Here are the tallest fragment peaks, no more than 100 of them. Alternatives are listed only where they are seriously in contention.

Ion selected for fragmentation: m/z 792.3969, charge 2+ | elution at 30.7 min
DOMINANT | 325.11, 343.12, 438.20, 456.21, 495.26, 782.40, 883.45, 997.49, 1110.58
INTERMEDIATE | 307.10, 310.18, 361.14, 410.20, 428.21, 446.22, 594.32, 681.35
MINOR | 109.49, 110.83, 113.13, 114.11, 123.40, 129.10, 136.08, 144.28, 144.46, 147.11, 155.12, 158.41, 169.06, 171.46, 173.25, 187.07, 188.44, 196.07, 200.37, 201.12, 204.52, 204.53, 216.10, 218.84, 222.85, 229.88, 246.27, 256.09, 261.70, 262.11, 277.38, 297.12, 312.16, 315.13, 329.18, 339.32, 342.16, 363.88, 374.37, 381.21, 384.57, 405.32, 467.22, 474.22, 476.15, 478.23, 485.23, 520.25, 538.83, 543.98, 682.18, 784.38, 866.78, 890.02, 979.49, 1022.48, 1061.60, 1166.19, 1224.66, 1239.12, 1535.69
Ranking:
1. EGSSIINTTSVNAYK, 99%
Modified residues: none
Molecular formula: C67H110N18O26
Matched intensity: 62%
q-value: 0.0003
Precursor neutral mass: 1582.779 Da
Stretches of unproven order: E1-G2
What each peak is: 129.10 -> y1-H2O, 136.08 -> Imm-Y, 147.11 -> y1, 169.06 -> b2-H2O, 187.07 -> b2, 201.12 -> internal-SI, 216.10 -> internal-NT, 256.09 -> b3-H2O, 310.18 -> y2, 329.18 -> internal-INT, 343.12 -> b4-H2O, 361.14 -> b4, 381.21 -> y3, 446.22 -> a5, 456.21 -> b5-H2O, 474.22 -> b5, 478.23 -> y4-NH3, 495.26 -> y4, 594.32 -> y5, 681.35 -> y6, 782.40 -> y7, 784.38 -> b8-H2O, 883.45 -> y8, 979.49 -> y9-H2O, 997.49 -> y9, 1110.58 -> y10

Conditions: organism=Glycine max. Peptides were produced with trypsin as the protease. Which instrument and fragmentation? Q Exactive and HCD.